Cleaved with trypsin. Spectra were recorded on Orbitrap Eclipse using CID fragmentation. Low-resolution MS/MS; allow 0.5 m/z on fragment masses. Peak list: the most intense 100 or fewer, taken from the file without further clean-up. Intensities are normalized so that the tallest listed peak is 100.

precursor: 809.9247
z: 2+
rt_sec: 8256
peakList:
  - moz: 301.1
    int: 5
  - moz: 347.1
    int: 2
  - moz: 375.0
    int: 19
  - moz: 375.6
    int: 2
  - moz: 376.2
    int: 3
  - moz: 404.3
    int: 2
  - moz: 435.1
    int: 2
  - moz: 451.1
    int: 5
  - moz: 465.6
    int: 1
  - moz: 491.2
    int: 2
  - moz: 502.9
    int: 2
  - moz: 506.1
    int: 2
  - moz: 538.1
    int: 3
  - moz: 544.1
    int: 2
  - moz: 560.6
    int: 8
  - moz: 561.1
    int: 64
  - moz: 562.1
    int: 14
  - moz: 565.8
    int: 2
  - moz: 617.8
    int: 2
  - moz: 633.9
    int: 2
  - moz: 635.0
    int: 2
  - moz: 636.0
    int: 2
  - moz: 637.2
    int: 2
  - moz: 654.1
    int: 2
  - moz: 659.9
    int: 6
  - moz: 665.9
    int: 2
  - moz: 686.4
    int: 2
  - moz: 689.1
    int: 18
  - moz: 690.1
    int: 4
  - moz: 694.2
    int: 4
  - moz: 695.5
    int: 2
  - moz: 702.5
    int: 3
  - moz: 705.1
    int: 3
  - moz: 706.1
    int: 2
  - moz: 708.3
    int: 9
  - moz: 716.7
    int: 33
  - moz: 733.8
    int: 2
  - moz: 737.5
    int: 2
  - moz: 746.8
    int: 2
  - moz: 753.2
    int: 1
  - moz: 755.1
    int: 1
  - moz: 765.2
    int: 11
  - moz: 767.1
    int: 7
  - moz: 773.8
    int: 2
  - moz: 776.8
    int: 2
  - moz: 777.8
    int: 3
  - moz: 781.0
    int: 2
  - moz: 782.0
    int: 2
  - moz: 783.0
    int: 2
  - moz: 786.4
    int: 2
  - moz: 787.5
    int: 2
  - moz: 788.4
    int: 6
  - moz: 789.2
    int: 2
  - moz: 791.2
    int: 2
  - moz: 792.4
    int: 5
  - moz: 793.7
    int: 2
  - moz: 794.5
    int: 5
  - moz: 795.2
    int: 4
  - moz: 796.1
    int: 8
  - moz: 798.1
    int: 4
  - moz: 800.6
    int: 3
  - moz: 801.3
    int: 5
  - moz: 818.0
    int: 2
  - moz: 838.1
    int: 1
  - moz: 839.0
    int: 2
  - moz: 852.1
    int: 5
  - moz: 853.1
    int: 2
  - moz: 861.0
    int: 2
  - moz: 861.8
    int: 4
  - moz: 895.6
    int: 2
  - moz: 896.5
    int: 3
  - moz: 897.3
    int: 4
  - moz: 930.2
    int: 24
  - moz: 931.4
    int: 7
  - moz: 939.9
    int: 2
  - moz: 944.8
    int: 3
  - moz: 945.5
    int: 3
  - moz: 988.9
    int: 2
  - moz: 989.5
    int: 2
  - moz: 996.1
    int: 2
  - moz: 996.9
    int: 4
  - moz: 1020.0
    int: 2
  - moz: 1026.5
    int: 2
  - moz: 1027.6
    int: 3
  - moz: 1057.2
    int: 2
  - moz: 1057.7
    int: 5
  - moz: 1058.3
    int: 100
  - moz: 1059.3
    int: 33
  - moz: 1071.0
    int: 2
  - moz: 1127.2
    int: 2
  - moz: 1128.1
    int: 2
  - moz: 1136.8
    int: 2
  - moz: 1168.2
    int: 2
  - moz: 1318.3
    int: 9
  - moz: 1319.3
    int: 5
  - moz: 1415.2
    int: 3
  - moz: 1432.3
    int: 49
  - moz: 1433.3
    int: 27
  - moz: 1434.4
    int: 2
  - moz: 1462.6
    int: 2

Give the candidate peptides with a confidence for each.
[TMTpro]-VSYLYQPYNPA
Assignment confidence: secure
Competing matches: none found

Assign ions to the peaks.
1058.3 = b6; 561.1 = y5; 1432.3 = b9; 1059.3 = b6 13C; 1433.3 = b9 13C; 930.2 = b5; 689.1 = y6; 562.1 = y5 13C; 1318.3 = b8; 767.1 = b4; 852.1 = y7; 1319.3 = b8 13C; 690.1 = y6 13C; 654.1 = b3; 853.1 = y7 13C

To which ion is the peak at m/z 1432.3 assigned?
m/z 1432.3, ion b9, the first 9 residues (VSYLYQPYN), charge 1+.

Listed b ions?
b3, b4, b5, b6, b8 and b9.